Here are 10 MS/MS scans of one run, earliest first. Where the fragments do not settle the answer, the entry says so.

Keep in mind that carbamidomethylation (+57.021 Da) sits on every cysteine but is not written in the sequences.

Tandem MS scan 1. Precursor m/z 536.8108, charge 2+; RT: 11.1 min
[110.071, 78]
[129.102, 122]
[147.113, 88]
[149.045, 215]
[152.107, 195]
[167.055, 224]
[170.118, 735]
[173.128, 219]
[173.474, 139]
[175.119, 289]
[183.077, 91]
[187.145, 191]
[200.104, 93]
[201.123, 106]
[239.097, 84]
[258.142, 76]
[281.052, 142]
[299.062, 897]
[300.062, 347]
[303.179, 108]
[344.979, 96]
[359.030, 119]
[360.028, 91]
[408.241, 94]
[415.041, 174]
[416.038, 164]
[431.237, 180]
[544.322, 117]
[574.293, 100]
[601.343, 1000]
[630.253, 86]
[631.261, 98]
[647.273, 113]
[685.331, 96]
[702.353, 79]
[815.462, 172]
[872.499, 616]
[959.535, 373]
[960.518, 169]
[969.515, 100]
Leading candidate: LSGK[+86.0368]GLQQR
Reliability: 90%
Mass error: +3.2 ppm | Matched intensity: 40% | Source protein: FERM, ARHGEF and pleckstrin domain-containing protein 1 (Farp1, F8VPU2) | Protein positions: 772-780 | Taxon: Mus musculus
Peak annotations:
ion	m/z
a2	173.128
y1	175.119
b2	201.123
b3	258.142
y2	303.179
y6²⁺	408.241
y3	431.237
y4	544.322
y5	601.343
y6	815.462
y7	872.499
y8	959.535

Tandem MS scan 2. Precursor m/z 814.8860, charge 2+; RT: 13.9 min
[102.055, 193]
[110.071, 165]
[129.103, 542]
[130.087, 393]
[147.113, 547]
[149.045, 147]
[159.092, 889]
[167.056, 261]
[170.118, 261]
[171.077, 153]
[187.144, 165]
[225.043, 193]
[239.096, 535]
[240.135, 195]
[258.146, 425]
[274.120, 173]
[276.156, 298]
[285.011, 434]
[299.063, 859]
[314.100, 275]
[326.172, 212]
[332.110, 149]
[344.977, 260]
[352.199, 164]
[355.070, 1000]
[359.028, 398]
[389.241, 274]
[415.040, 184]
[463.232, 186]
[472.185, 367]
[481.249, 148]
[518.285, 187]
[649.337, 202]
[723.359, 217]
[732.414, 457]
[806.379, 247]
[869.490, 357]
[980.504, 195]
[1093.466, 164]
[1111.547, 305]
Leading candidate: ESDWNQHK[+86.0368]ELEK
Reliability: 90%
Mass error: +5.9 ppm | Matched intensity: 44% | Source protein: Myc box-dependent-interacting protein 1 (Bin1, O08539) | Protein positions: 563-574 | Taxon: Mus musculus
Peak annotations:
ion	m/z
a1	102.055
imm H	110.071
y1-H2O	129.103
y1-NH3	130.087
y1	147.113
imm W	159.092
y2-H2O	258.146
y2	276.156
b3-H2O	314.100
b3	332.110
y3	389.241
y4	518.285
y9²⁺	649.337
y5	732.414
precursor-NH3²⁺	806.379
y7-NH3	980.504
b8-H2O	1093.466

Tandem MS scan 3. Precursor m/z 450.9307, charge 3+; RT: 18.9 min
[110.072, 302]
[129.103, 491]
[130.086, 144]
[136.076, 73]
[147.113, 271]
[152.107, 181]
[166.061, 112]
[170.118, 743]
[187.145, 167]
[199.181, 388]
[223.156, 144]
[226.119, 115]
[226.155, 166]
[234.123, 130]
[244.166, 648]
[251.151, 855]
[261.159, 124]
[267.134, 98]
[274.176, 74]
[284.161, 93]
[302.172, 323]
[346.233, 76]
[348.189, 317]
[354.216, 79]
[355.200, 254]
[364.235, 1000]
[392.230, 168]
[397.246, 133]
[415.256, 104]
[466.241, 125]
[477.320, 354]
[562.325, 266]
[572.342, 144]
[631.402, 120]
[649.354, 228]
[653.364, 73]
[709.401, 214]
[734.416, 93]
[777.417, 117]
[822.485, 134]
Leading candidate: LHLLPGASK[+86.0368]SNK
Reliability: 90%
Mass error: +2.6 ppm | Matched intensity: 54% | Source protein: Rabphilin-3A (Rph3a, P47708) | Protein positions: 421-432 | Taxon: Mus musculus
Peak annotations:
ion	m/z
imm H	110.072
y1-H2O	129.103
y1-NH3	130.086
y1	147.113
a2	223.156
int(PGA)	226.119
b2	251.151
y2	261.159
int(SK[+86.0368]-CO)	274.176
int(SK[+86.0368]-H2O)	284.161
int(SK[+86.0368])	302.172
y3	348.189
b3	364.235
b4	477.320
y4	562.325
y5	649.354
y7	777.417

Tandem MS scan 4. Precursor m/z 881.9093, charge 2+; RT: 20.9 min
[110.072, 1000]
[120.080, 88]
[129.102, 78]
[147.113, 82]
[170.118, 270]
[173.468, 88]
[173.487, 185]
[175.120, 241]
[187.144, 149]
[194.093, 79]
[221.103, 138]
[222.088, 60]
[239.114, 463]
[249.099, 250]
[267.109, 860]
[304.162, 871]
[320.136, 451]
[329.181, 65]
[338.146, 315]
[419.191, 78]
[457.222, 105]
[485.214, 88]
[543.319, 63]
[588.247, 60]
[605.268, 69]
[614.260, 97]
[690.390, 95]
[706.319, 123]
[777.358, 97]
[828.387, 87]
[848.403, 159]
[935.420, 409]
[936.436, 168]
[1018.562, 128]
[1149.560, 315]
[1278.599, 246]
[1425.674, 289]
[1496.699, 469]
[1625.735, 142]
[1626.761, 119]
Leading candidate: HEAFEK[+86.0368]SAATWDER
Reliability: 90%
Mass error: +4.7 ppm | Matched intensity: 81% | Source protein: Spectrin beta chain, non-erythrocytic 1 (Sptbn1, Q62261) | Protein positions: 2059-2072 | Taxon: Mus musculus
Peak annotations:
ion	m/z
imm H	110.072
imm F	120.080
y1	175.120
a2	239.114
b2-H2O	249.099
b2	267.109
y2	304.162
b3-H2O	320.136
b3	338.146
y3	419.191
a4	457.222
b4	485.214
y4-NH3	588.247
y4	605.268
b5	614.260
y5	706.319
y6	777.358
b6	828.387
y7	848.403
y8	935.420
y9	1149.560
y10	1278.599
y11	1425.674
y12	1496.699
y13	1625.735

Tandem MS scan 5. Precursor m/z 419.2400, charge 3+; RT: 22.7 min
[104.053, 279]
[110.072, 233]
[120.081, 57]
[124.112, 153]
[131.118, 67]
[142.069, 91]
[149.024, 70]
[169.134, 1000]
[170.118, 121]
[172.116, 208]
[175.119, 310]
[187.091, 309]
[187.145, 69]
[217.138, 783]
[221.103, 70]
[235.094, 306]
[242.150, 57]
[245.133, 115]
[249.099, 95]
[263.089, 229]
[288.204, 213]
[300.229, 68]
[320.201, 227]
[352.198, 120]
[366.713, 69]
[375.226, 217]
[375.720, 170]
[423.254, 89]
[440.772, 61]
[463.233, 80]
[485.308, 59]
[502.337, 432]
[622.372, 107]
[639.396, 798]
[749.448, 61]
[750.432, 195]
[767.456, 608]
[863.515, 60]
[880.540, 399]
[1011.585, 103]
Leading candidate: LMMLQHK[+86.0368]IR
Reliability: 90%
Mass error: +3.3 ppm | Matched intensity: 67% | Source protein: Kinesin-like protein KIF21A (Kif21a, Q9QXL2) | Protein positions: 684-692 | Taxon: Mus musculus
Peak annotations:
ion	m/z
imm M	104.053
imm H	110.072
y1	175.119
a2	217.138
int(MM-CO)	235.094
int(LQ)	242.150
b2	245.133
int(MM)	263.089
y2	288.204
y4²⁺	320.201
int(HK[+86.0368])	352.198
y5-NH3²⁺	375.720
y6²⁺	440.772
y3-NH3	485.308
y3	502.337
y4-NH3	622.372
y4	639.396
y5-NH3	750.432
y5	767.456
y6-NH3	863.515
y6	880.540
y7	1011.585

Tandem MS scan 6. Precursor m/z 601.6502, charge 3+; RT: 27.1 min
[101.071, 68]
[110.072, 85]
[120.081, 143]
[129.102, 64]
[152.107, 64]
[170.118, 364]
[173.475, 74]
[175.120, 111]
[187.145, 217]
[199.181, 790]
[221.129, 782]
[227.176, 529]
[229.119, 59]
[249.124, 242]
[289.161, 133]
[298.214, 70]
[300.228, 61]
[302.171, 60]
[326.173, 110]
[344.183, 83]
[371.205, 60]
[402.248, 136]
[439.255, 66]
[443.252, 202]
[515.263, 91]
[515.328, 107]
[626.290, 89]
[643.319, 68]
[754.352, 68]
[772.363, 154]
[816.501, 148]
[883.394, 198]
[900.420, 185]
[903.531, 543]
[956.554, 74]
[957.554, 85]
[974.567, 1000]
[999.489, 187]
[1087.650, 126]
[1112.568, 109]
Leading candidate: TFVEK[+86.0368]LVQEQGSHSK
Reliability: 85%
Mass error: +4.3 ppm | Matched intensity: 46% | Source protein: Myosin-10 (Myh10, Q61879) | Protein positions: 548-562 | Taxon: Mus musculus
Peak annotations:
ion	m/z
imm Q	101.071
imm H	110.072
imm F	120.081
y1-H2O	129.102
a2	221.129
int(VE)	229.119
b2	249.124
int(EK[+86.0368]-H2O)	326.173
int(EK[+86.0368])	344.183
y3	371.205
int(VEK[+86.0368])	443.252
y5	515.263
y6-NH3	626.290
y6	643.319
y7-H2O	754.352
y7	772.363
y8-NH3	883.394
y8	900.420
b7	903.531
y9	999.489
y10	1112.568

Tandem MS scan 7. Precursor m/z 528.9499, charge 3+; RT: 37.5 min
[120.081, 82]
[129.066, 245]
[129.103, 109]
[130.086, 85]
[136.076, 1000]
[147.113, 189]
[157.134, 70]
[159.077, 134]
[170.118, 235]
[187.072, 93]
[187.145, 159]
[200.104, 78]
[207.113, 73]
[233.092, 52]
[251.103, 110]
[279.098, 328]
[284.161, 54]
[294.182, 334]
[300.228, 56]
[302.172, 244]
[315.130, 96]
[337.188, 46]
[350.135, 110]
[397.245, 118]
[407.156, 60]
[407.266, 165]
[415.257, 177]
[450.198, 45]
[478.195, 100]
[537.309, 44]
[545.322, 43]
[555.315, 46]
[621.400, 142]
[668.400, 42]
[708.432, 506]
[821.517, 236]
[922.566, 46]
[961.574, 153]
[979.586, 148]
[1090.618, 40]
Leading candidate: GAYDAQGTLSK[+86.0368]IFK
Reliability: 90%
Mass error: +5.3 ppm | Matched intensity: 86%
Peak annotations:
ion	m/z
imm F	120.081
b2	129.066
y1-H2O	129.103
y1-NH3	130.086
imm Y	136.076
y1	147.113
int(GT)	159.077
int(DA)	187.072
int(AQ)	200.104
int(YD-CO)	251.103
int(YD)	279.098
int(SK[+86.0368]-H2O)	284.161
y2	294.182
int(SK[+86.0368])	302.172
int(DAQ)	315.130
int(AYD)	350.135
int(LSK[+86.0368]-H2O)	397.245
b4	407.156
y3	407.266
int(LSK[+86.0368])	415.257
a5	450.198
b5	478.195
y9-H2O²⁺	545.322
y4	621.400
y5	708.432
y6	821.517
y7	922.566
y8-H2O	961.574
y8	979.586
y9-NH3	1090.618

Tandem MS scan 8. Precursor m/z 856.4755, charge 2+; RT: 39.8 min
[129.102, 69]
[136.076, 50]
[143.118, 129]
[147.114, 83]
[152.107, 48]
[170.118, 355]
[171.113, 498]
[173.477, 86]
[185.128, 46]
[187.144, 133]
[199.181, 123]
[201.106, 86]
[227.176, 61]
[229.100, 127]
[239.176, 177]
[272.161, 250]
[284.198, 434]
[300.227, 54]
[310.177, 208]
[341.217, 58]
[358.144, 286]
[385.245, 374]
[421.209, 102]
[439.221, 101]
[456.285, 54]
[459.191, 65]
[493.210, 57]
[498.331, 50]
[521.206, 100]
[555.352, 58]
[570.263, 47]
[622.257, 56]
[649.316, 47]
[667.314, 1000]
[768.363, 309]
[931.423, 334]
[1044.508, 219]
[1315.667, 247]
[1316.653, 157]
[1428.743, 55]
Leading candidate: VAIIGK[+86.0368]IYTPMEYK
Reliability: 90%
Mass error: +5.7 ppm | Matched intensity: 81% | Source protein: Isocitrate dehydrogenase [NAD] subunit, mitochondrial (Idh3b, Q91VA7) | Protein positions: 108-121 | Taxon: Mus musculus
Peak annotations:
ion	m/z
y1-H2O	129.102
imm Y	136.076
a2	143.118
y1	147.114
b2	171.113
int(AI)	185.128
int(II-CO)	199.181
int(PM-CO)	201.106
int(II)	227.176
int(PM)	229.100
int(GK[+86.0368])	272.161
b3	284.198
y2	310.177
int(PME)	358.144
int(IGK[+86.0368])	385.245
y3-H2O	421.209
y3	439.221
int(TPME)	459.191
int(YTPM)	493.210
int(IIGK[+86.0368])	498.331
int(PMEY)	521.206
y4	570.263
y5	667.314
y6	768.363
y7	931.423
y8	1044.508
y10	1315.667
y11	1428.743

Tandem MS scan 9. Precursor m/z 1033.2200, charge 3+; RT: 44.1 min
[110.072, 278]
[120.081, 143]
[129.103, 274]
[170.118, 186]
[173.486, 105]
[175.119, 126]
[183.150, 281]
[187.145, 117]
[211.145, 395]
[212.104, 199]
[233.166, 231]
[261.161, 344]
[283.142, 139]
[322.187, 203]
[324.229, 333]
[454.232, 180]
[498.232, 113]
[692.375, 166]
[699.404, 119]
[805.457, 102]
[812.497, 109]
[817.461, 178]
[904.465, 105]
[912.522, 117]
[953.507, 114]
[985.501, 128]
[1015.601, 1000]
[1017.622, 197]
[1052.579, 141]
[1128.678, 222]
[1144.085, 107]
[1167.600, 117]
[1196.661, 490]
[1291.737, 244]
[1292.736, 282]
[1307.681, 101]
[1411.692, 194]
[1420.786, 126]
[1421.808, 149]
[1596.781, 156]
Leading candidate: KVEQK[+86.0368]IANDNSLNHEYLPILGLAEFR
Reliability: 35%
Peak annotations:
ion	m/z
imm H	110.072
imm F	120.081
y1	175.119
b2-NH3	211.145
y2	322.187
int(LPI)	324.229
y6	692.375
b5	699.404
y7	805.457
y9	1015.601
y10	1128.678
y11	1291.737
y11+i	1292.736
y12	1420.786

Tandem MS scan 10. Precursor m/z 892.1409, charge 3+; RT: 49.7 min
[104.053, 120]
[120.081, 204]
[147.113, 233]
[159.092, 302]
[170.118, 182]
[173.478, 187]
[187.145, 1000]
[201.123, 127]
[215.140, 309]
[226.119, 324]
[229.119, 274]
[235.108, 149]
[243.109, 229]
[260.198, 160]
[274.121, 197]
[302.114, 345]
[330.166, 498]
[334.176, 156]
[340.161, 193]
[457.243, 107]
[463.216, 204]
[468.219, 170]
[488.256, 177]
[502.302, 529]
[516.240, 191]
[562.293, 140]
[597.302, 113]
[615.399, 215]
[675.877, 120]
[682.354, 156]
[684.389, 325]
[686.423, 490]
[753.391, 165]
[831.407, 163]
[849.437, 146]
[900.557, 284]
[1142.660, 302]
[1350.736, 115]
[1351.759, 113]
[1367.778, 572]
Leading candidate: TIDWVSFVEVMPQNQK[+86.0368]AIGNALK
Reliability: 40%
Peak annotations:
ion	m/z
imm M	104.053
imm F	120.081
y1	147.113
imm W	159.092
a2	187.145
int(ID-CO)	201.123
b2	215.140
int(PQ)	226.119
int(ID)	229.119
int(SF)	235.108
int(QN)	243.109
y2	260.198
int(DW-CO)	274.121
int(DW)	302.114
b3	330.166
int(VSF)	334.176
int(PQN)	340.161
int(NQK[+86.0368])	457.243
int(PQNQ)	468.219
a4	488.256
y5	502.302
b4	516.240
b5-H2O	597.302
y12-NH3²⁺	675.877
int(PQNQK[+86.0368])	682.354
y12²⁺	684.389
y7	686.423
int(PQNQK[+86.0368]A)	753.391
b7-H2O	831.407
y8	900.557
y10	1142.660
y12-NH3	1350.736
y12	1367.778

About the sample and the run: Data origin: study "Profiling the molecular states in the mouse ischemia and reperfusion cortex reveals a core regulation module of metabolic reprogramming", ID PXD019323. The sample was prepared from Mus musculus. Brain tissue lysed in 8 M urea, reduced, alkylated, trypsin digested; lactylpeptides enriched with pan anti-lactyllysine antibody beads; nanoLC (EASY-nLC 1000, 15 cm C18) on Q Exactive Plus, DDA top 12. The proteins underwent trypsin digestion. The fragmentation method was HCD, and the measurements were made on Q Exactive Plus.